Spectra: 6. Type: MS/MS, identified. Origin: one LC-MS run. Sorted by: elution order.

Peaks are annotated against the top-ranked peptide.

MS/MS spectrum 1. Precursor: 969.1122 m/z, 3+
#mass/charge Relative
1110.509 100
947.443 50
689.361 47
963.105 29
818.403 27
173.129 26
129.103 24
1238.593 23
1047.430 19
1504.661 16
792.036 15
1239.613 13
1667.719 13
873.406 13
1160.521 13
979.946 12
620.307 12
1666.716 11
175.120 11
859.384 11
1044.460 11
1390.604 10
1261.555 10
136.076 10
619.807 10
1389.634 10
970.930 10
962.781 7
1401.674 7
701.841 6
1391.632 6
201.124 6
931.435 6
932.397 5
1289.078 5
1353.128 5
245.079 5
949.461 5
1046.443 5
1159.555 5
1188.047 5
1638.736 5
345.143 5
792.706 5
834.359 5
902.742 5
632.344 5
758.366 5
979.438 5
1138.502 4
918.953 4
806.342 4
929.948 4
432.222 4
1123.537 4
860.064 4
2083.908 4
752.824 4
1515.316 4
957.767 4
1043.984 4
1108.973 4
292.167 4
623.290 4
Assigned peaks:
y9: 1110.51
y8: 947.44
y6: 689.36
prec-H2O+++: 963.11
y7: 818.40
a2: 173.13
y10: 1238.59
b9: 1047.43
b13: 1504.66
b14: 1667.72
y14++: 873.41
b10: 1160.52
b16++: 979.95
y10++ 13C: 620.31
y1: 175.12
y21+++: 859.38
b17++: 1044.46
b12: 1390.60
b11: 1261.56
Imm-Y: 136.08
y10++: 619.81
b16-H2O++: 970.93
y11: 1401.67
b2: 201.12
b8: 932.40
internal DE: 245.08
internal TEN: 345.14
b14++: 834.36
y5: 632.34
y12++: 758.37
y15++: 929.95
y3: 432.22
b13++: 752.82
b18++: 1108.97
internal YK: 292.17
Candidate peptides:
* SIQ[Deamidated]SDERDDITENYKYEEGSLQER: 99%
Modifications: deamidation on Q3 | Error: +8.6 ppm | Protein's organism: Homo sapiens

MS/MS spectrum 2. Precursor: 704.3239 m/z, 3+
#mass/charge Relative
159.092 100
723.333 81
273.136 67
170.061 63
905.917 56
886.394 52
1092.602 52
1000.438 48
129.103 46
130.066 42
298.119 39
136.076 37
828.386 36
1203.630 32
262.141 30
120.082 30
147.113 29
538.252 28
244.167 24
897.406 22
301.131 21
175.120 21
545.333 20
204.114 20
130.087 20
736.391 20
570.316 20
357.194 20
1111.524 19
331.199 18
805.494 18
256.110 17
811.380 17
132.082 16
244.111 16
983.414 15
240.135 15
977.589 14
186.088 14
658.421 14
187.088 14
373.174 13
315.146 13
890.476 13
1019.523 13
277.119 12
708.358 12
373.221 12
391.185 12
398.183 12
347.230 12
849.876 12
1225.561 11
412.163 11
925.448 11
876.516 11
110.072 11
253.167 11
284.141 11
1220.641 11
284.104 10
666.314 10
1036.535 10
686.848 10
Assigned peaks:
Imm-W: 159.09
y6: 723.33
y7: 886.39
y8: 1000.44
y1-H2O: 129.10
Imm-Y: 136.08
b6: 828.39
y2: 262.14
Imm-F: 120.08
y1: 147.11
y4: 538.25
y1-NH3: 130.09
b8: 1111.52
y8-NH3: 983.41
y3-H2O++: 187.09
y3-H2O: 373.17
y3: 391.19
internal PWN: 398.18
b9: 1225.56
b7: 925.45
b2-H2O: 284.10
y5: 666.31
Candidate peptides:
* N[Deamidated]WIRPC[Carbamidomethyl]PWNYGQFEDK: 90%
* NWIRPC[Carbamidomethyl]PWN[Deamidated]YGQFEDK: 10%
These differ only in where the modification sits.
Modifications: deamidation on N1 and carbamidomethylation on C6 | Error: +6.2 ppm | Protein's organism: Homo sapiens

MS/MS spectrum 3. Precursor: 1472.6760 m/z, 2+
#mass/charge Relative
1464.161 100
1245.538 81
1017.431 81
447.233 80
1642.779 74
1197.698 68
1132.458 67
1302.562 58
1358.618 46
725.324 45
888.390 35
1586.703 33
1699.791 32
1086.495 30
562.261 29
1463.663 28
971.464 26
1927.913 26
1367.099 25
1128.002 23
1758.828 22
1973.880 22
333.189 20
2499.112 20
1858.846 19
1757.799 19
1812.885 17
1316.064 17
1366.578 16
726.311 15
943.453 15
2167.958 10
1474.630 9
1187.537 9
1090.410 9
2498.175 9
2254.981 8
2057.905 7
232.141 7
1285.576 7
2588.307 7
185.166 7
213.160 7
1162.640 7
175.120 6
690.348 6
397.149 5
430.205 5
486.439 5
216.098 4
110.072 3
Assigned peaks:
prec-NH3++: 1464.16
y10: 1245.54
y8: 1017.43
y4: 447.23
y14: 1642.78
y9: 1132.46
b12: 1302.56
y11: 1358.62
y6: 725.32
y7: 888.39
b15: 1586.70
b16: 1699.79
b10: 1086.50
y5: 562.26
prec-H2O++: 1463.66
b9: 971.46
b18: 1927.91
y20++: 1128.00
y17: 1973.88
y3: 333.19
y16: 1858.85
y15: 1757.80
b17: 1812.89
y23++: 1316.06
y24++: 1366.58
y19: 2167.96
b11: 1187.54
y20: 2254.98
y2: 232.14
a2: 185.17
b2: 213.16
y1: 175.12
b6: 690.35
internal DSGH: 397.15
y4-NH3: 430.21
internal TN: 216.10
Imm-H: 110.07
Candidate peptides:
* VITNFDSGHDTDGNLIIDEYYDNTGR: 99%
Modifications: none | Error: +7.3 ppm | Protein's organism: Homo sapiens

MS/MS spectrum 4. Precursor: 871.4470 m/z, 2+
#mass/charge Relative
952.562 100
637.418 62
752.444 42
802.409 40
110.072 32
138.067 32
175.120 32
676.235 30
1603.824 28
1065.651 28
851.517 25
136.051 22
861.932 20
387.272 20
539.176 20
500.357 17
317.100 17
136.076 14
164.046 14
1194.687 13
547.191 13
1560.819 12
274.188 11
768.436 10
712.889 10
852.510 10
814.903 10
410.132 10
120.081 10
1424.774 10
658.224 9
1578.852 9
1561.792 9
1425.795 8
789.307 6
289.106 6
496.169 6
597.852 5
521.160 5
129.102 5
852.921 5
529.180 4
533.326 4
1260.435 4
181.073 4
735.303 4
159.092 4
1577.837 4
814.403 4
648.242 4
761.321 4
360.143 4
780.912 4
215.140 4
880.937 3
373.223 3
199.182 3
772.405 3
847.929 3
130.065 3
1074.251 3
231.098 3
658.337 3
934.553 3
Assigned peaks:
y8: 952.56
y5: 637.42
y6: 752.44
Imm-H: 110.07
y1: 175.12
y9: 1065.65
y7: 851.52
y3: 387.27
y4: 500.36
y10: 1194.69
y2: 274.19
y12++: 712.89
y12: 1424.77
y10++: 597.85
y9++: 533.33
b1: 181.07
internal TEE: 360.14
internal IT: 215.14
internal TE: 231.10
y8-H2O: 934.55
Candidate peptides:
* [Carbamyl]-HHTEEITVDHLLVR: 90%
Modifications: carbamylation on the N-terminus | Error: -6.5 ppm | Protein's organism: Homo sapiens

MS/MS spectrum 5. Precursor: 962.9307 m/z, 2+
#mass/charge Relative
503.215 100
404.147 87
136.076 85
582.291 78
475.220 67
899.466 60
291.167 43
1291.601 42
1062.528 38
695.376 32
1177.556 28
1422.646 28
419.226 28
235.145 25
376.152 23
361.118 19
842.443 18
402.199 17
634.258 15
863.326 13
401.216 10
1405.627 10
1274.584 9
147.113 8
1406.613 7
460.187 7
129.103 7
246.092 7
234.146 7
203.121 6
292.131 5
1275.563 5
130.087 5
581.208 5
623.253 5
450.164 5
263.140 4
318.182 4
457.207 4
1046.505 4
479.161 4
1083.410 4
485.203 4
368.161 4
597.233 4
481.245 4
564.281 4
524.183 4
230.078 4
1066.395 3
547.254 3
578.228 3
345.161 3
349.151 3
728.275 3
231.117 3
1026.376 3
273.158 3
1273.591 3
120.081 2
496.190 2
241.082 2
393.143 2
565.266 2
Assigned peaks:
b4: 503.22
b3: 404.15
Imm-Y: 136.08
y5: 582.29
a4: 475.22
y8: 899.47
y3: 291.17
y11: 1291.60
y9: 1062.53
y6: 695.38
y10: 1177.56
y12: 1422.65
y4: 419.23
internal YV-CO: 235.15
a3: 376.15
internal MND: 361.12
y7: 842.44
y4-NH3: 402.20
b5: 634.26
b7: 863.33
y4-H2O: 401.22
y11-NH3: 1274.58
y1: 147.11
internal VMND: 460.19
y1-H2O: 129.10
internal MN: 246.09
y2: 234.15
internal VM-CO: 203.12
internal YQ: 292.13
y1-NH3: 130.09
internal NDYG: 450.16
internal YV: 263.14
internal GFI: 318.18
b9: 1083.41
b4-H2O: 485.20
internal YGF: 368.16
internal YGFI: 481.25
y5-H2O: 564.28
internal MNDY: 524.18
internal ND: 230.08
b9-NH3: 1066.40
internal VMN: 345.16
internal YQG: 349.15
internal VM: 231.12
y3-H2O: 273.16
y11-H2O: 1273.59
Imm-F: 120.08
b2: 241.08
internal NDY: 393.14
y5-NH3: 565.27
Candidate peptides:
* [Gln->pyro-Glu]-QEYVMNDYGFIYQGSK: 99%
Modifications: cyclisation to pyroglutamate on the N-terminus | Error: +6.2 ppm | Protein's organism: Homo sapiens

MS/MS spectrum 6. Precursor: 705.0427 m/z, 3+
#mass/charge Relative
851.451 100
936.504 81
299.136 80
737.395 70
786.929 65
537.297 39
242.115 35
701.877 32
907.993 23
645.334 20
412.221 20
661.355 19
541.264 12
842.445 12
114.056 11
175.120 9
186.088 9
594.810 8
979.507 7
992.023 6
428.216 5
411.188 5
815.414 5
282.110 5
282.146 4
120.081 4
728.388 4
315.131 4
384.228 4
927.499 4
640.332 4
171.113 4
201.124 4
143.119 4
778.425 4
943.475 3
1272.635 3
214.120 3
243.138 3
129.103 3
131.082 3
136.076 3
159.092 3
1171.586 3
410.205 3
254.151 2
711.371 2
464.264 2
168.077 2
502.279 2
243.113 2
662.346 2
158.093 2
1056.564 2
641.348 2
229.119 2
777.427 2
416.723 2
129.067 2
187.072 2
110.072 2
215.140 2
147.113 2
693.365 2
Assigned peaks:
y15++: 851.45
y17++: 936.50
b3: 299.14
y13++: 737.40
y14++: 786.93
y9++: 537.30
b2: 242.12
y12++: 701.88
y16++: 907.99
y11++: 645.33
b4: 412.22
b5: 541.26
y15-H2O++: 842.45
b1: 114.06
y1: 175.12
internal QG: 186.09
y10++: 594.81
y18-NH3++: 992.02
internal QGLE: 428.22
y7-NH3: 815.41
b3-NH3: 282.11
y6-NH3: 728.39
a4: 384.23
y17-H2O++: 927.50
b6: 640.33
internal GL: 171.11
internal EV-CO: 201.12
internal GL-CO: 143.12
y8-NH3: 943.48
y11-NH3: 1272.64
a2: 214.12
y10-NH3: 1171.59
b7: 711.37
y4: 502.28
y1-NH3: 158.09
y9-NH3: 1056.56
y5-NH3: 641.35
internal EV: 229.12
y7++: 416.72
internal LT: 215.14
b7-H2O: 693.37
Candidate peptides:
* [Acetyl]-AQGLEVALTDLQSSRNNVR: 99%
Modifications: acetylation on the N-terminus | Error: +6.6 ppm | Protein's organism: Homo sapiens

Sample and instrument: Sampled organism(s): Homo sapiens. The peptides come from proteins digested with trypsin. Fragmentation by HCD.